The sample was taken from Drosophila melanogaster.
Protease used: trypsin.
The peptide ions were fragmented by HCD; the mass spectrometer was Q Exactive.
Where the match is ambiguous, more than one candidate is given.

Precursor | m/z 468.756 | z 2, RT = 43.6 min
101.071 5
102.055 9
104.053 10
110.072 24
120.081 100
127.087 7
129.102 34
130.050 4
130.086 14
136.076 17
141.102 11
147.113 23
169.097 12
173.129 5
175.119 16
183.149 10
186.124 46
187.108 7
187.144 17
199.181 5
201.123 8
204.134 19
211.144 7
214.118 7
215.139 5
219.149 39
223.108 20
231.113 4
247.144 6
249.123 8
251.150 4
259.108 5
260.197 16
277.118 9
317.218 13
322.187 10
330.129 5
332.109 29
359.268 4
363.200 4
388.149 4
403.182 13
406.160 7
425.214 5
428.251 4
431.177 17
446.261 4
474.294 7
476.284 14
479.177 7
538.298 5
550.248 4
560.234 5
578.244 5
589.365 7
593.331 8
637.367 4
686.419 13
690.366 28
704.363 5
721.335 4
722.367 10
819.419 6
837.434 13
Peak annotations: 120.081: immonium F, 129.102: y1-H2O, 130.086: y1-NH3, 147.113: y1, 219.149: a2, 247.144: b2, 260.197: y2, 330.129: internal-DDV, 332.109: internal-TDD, 359.268: y3, 431.177: internal-TDDV, 474.294: y4, 479.177: internal-FTDD, 550.248: a5, 560.234: b5-H2O, 578.244: b5, 690.366: y6, 819.419: y7-H2O, 837.434: y7
Possible sequences:
- VFTDDVIK, secure, 99%
Modified residues: none
Molecular formula: C43H69N9O14
Share of listed intensity explained: 45%
Bond coverage: 6 of 7
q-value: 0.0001
Precursor neutral mass: 935.497 Da